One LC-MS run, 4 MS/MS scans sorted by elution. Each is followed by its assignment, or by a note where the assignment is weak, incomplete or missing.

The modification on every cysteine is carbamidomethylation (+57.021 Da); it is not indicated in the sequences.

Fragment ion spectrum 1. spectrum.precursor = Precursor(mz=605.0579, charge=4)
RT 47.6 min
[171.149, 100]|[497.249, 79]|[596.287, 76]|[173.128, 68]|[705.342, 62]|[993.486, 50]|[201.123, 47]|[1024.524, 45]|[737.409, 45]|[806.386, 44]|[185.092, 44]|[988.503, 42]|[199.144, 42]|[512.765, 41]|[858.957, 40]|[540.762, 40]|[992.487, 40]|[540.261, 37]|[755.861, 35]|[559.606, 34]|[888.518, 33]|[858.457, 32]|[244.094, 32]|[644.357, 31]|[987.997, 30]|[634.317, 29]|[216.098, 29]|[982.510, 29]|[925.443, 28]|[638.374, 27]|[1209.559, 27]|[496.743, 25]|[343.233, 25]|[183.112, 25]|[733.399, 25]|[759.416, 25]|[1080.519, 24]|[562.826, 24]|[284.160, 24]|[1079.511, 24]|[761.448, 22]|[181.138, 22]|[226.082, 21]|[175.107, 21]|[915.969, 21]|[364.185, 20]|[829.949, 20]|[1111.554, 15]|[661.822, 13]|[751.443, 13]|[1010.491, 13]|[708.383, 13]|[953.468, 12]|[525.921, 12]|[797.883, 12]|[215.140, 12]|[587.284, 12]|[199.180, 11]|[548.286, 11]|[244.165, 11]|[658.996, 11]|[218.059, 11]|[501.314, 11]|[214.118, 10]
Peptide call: VVNEGSDGGQSVYHVHLHVLGGR isolated at M+1, probability 0.80; VVN(deam)EGSDGGQSVYHVHLHVLGGR, probability 0.05
A deamidated peptide is hard to tell from a heavier isotope of the unmodified one.
From protein: Adenosine 5'-monophosphoramidase HINT1 (HINT1, P49773) | Observed mass: 2416.202 Da (M+1 peak)
Matched peaks, assuming the first: 171.149 (a2); 199.144 (b2); 501.314 (y5); 562.826 (y10(2+)); 638.374 (y6); 644.357 (y11(2+)); 658.996 (y19(3+)); 737.409 (y13(2+)); 829.949 (y15(2+)); 858.457 (y16(2+)); 858.957 (y16(2+) M+1); 888.518 (y8); 915.969 (y17(2+)); 987.997 (y19(2+)); 988.503 (y19(2+) M+1)

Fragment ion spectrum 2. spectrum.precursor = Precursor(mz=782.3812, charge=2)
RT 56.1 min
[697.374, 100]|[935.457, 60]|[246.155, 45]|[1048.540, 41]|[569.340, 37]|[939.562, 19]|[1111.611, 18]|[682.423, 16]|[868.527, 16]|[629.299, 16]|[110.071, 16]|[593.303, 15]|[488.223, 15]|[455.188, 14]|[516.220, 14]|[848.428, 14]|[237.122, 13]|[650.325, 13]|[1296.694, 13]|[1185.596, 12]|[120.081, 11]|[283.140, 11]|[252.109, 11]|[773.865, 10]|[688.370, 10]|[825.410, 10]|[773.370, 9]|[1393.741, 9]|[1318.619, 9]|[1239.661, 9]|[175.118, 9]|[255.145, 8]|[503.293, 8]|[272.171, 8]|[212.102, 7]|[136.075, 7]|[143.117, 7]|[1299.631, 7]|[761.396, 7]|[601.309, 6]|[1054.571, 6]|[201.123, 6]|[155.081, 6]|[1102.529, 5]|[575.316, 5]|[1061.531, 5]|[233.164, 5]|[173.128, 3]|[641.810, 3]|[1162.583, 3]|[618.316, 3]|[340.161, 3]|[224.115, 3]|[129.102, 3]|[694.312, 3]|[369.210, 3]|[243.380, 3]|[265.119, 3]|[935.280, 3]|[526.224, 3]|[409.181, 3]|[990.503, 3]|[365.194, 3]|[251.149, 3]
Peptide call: TYNHLSSWLTDAR, probability 0.99
Elemental formula: C69H102N20O22 | Intensity explained: 49% | From protein: Ras-related protein Rab-14 (RAB14, P61106) | Observed mass: 1562.748 Da
Matched peaks: 110.071 (imm. H); 136.075 (imm. Y); 173.128 (int. LS-28); 175.118 (y1); 201.123 (int. LS); 224.115 (int. NH-28); 237.122 (a2); 246.155 (y2); 251.149 (int. HL); 252.109 (int. NH); 265.119 (b2); 365.194 (int. NHL); 488.223 (a4); 516.220 (b4); 575.316 (y5); 593.303 (y10(2+)); 601.309 (a5); 629.299 (b5); 641.810 (y11-17(2+)); 650.325 (y11(2+)); 761.396 (y6); 773.370 (p-18(2+)); 773.865 (p-17(2+)); 848.428 (y7); 935.457 (y8); 1048.540 (y9); 1102.529 (b9); 1185.596 (y10); 1299.631 (y11); 1318.619 (b11)

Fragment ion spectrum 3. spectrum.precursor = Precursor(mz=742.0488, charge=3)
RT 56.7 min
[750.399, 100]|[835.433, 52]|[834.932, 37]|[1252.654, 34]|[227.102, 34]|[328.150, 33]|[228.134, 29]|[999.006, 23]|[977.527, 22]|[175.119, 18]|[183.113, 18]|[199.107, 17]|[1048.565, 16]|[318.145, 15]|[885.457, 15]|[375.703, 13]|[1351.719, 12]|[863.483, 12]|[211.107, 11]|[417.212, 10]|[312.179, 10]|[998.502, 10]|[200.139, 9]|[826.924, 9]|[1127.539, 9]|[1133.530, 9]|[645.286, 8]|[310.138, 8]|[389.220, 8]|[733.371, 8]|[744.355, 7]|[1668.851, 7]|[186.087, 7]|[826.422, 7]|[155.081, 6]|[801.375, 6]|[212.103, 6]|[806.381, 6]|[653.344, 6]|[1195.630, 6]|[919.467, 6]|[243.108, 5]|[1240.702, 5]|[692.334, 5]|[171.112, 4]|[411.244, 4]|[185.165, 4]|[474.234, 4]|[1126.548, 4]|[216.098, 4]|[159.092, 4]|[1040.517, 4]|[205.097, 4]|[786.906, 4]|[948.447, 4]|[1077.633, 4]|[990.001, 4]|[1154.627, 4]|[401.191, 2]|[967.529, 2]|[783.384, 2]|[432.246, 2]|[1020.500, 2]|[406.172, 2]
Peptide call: INPETPGYVGFANLPNQVHR isolated at M+1, probability 0.90
Elemental formula: C100H151N29O29 | Intensity explained: 83% | From protein: Septin-2 (SEPTIN2, Q15019) | Observed mass: 2223.125 Da (M+1 peak)
Matched peaks: 155.081 (int. PG); 171.112 (int. TP-28); 175.119 (y1); 186.087 (int. AN); 199.107 (int. TP); 200.139 (a2); 205.097 (int. GF); 211.107 (b2-17); 212.103 (int. NP); 227.102 (int. PE); 228.134 (b2); 243.108 (int. NQ); 310.138 (int. PET-18); 312.179 (y2); 318.145 (int. PGY); 328.150 (int. PET); 375.703 (y6(2+)); 411.244 (y3); 417.212 (int. PGYV); 432.246 (y7(2+)); 474.234 (int. PGYVG); 645.286 (int. PETPGY); 653.344 (y5); 733.371 (y6-17); 750.399 (y6); 826.422 (y15-17(2+)); 826.924 (y15-17(2+) M+1); 834.932 (y15(2+)); 835.433 (y15(2+) M+1); 863.483 (y7); 885.457 (y16(2+)); 977.527 (y8); 998.502 (y18(2+)); 999.006 (y18(2+) M+1); 1048.565 (y9); 1195.630 (y10); 1252.654 (y11); 1351.719 (y12); 1668.851 (y15)

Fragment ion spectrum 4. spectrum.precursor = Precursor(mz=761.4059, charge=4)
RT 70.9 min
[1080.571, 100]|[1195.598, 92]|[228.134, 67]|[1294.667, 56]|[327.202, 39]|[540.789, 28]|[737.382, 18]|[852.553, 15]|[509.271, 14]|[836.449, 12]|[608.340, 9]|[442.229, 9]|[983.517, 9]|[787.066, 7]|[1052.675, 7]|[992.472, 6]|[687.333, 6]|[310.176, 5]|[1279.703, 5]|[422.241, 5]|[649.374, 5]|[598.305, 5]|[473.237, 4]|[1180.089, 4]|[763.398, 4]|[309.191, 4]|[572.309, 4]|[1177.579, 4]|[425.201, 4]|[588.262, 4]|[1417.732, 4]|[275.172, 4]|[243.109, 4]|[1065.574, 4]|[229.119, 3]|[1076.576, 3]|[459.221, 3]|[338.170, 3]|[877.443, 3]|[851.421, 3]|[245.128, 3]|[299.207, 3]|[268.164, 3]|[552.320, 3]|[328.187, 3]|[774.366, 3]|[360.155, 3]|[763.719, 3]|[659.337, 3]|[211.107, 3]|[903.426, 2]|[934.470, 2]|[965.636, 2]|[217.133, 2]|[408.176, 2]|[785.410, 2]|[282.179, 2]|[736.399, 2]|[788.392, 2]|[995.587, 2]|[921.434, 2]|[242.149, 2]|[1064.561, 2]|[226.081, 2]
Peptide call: NVKQIFGFESNKKNLVDPFVEVSFAGK isolated at M+1, probability 0.30; NVKQIFGFESN(deam)KKNLVDPFVEVSFAGK, probability 0.20; N(deam)VKQIFGFESNKKNLVDPFVEVSFAGK, probability 0.15; NVKQIFGFESNKKN(deam)LVDPFVEVSFAGK, probability 0.15
Observed mass: 3041.594 Da (M+1 peak)
Matched peaks, assuming the first: 211.107 (int. VE-18); 217.133 (int. PF-28); 228.134 (int. NL); 229.119 (int. VE); 242.149 (int. QI); 245.128 (int. PF); 275.172 (y3); 327.202 (int. NLV); 328.187 (int. LVD); 360.155 (int. DPF); 422.241 (y4); 442.229 (int. NLVD); 459.221 (int. ESNK); 473.237 (int. PFVE); 509.271 (y5); 540.789 (y10(2+)); 572.309 (int. PFVEV); 598.305 (y11(2+)); 608.340 (y6); 659.337 (int. PFVEVS); 737.382 (y7); 836.449 (y8); 983.517 (y9); 1080.571 (y10); 1177.579 (y11-18); 1195.598 (y11); 1294.667 (y12)

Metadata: The sample was prepared from Homo sapiens. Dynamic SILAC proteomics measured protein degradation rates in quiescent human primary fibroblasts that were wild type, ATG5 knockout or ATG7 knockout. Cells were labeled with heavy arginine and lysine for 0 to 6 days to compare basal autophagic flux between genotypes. Sample conditions: strain: HCA2-hTert; material: primary fibroblasts; genotype: ATG7 knockout; treatment: heavy SILAC labeling (13C6 Arg, 13C6 Lys); time: 2 days of labeling; medium: SILAC MEM with 15% dialyzed FBS; setting: confluent quiescent culture. Peptides were fragmented with HCD.